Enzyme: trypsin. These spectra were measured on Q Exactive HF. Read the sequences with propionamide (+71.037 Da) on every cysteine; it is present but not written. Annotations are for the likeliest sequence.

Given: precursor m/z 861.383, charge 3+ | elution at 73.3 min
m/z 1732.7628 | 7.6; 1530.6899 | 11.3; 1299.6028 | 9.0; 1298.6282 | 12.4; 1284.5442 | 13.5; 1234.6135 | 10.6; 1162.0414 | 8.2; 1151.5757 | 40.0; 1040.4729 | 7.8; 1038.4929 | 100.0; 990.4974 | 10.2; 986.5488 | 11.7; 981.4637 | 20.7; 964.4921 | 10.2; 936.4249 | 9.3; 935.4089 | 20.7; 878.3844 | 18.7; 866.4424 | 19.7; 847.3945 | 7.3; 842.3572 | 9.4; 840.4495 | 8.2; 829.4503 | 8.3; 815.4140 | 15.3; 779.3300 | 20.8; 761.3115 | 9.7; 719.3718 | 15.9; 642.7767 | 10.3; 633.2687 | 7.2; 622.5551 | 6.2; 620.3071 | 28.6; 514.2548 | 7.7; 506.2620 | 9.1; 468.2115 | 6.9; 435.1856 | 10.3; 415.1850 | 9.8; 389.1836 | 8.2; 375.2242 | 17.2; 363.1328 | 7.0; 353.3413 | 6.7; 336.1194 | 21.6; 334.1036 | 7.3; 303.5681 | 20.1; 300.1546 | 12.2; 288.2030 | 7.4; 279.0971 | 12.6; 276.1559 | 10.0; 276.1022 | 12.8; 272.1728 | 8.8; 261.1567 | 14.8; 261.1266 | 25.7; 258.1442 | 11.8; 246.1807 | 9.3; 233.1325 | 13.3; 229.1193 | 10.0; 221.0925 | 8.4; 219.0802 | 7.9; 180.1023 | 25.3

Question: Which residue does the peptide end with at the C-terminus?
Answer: It is lysine (K).

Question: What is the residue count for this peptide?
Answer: 23 residues long.

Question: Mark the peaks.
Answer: internal AM(+15.99) (219.0802) | internal GY (221.0925) | internal EV (229.1193) | a2 (233.1325) | y2-H2O (258.1442) | b2 (261.1266) | internal M(+15.99)Q (276.1022) | y2 (276.1559) | internal YD (279.0971) | internal DAM(+15.99) (334.1036) | internal GYD (336.1194) | internal M(+15.99)QS (363.1328) | y3 (375.2242) | b3 (389.1836) | internal VGYD (435.1856) | y4 (506.2620) | y5 (620.3071) | y6 (719.3718) | b7-H2O (761.3115) | b7 (779.3300) | y7 (866.4424) | b8 (878.3844) | b9 (935.4089) | y8 (981.4637) | y9 (1038.4929) | y10 (1151.5757) | y11-CH4SO (1234.6135) | b12 (1284.5442) | y11 (1298.6282)

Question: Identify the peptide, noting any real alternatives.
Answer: IM(+15.99)QSSSEVGYDAM(+15.99)LGDFVNMVEK (confident)

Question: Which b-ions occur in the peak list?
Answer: b2, b3, b7, b8, b9 and b12.

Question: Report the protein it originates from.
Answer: 60 kDa heat shock protein, mitochondrial (HSPD1, P31081), residues 494 to 516.